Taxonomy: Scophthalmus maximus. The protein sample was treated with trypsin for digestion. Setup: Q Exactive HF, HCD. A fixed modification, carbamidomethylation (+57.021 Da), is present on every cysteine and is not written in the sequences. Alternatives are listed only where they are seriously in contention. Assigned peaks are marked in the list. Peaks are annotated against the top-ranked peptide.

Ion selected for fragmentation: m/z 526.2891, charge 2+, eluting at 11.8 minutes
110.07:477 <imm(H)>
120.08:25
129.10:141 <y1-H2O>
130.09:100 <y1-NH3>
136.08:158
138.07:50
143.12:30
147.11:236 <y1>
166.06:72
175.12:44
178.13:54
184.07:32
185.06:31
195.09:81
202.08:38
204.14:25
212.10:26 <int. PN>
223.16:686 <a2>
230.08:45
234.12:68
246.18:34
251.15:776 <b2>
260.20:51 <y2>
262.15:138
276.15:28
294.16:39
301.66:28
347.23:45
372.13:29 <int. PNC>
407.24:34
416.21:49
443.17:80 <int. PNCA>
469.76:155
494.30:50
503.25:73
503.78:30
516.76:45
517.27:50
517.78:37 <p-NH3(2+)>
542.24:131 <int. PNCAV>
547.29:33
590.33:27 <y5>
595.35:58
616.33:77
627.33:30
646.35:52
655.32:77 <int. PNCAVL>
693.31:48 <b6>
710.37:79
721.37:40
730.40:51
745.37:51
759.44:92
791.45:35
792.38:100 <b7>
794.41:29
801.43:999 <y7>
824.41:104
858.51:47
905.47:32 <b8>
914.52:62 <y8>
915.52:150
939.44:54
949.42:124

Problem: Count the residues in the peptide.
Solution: Number of residues: 9.

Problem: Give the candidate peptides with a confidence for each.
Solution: HLPNCAVLK - 99%